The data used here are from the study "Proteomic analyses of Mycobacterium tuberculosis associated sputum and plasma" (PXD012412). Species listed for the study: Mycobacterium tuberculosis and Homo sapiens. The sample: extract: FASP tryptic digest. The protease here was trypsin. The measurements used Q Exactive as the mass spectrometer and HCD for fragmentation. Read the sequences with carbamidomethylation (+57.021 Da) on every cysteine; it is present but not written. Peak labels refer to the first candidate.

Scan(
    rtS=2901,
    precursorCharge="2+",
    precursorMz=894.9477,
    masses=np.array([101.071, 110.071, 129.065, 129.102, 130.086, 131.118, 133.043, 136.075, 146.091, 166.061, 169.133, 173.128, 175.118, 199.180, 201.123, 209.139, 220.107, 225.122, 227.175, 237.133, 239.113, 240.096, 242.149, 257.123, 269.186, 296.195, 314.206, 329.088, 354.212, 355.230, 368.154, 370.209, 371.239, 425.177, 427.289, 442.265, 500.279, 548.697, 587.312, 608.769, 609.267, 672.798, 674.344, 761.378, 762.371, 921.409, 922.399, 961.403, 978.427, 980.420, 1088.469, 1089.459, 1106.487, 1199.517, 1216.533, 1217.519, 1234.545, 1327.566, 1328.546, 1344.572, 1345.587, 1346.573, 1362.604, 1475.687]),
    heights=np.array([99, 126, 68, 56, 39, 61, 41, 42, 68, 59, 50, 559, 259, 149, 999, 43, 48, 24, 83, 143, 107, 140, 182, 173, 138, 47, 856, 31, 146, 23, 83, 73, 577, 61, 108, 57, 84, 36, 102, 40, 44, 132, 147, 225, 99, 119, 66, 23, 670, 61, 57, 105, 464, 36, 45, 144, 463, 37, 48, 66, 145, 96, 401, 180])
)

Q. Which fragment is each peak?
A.
175.118	y1 +R
371.239	y3 +PV
500.279	y4 +E
587.312	y5 +S
674.344	y6 +S
761.378	y7 +S
921.409	y8 +C
978.427	y9 +G
1106.487	y10 +Q
1234.545	y11 +Q
1362.604	y12 +Q
1475.687	y13 +I
201.123	b2 +SL
314.206	b3 +I
427.289	b4 +I
354.212	y3-17
961.403	y9-17
1088.469	y10-18
1089.459	y10-17
1216.533	y11-18
1217.519	y11-17
608.769	y11-18(2+)
609.267	y11-17(2+)
1345.587	y12-17
672.798	y12-18(2+)
296.195	b3-18
173.128	a2
199.180	int LI-28
227.175	int LI
242.149	int IQ
257.123	int QQ
355.230	int IIQ
370.209	int IQQ
101.071	imm(Q)
133.043	imm(C(cam))

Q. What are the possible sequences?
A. SLIIQQQGCSSSEPVR [0.99]

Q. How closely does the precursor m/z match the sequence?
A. Error in ppm: -1.5 (calculated m/z 894.9491).

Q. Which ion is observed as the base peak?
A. Peak m/z 201.123 -> b2: the first 2 residues (SL), charge 1+.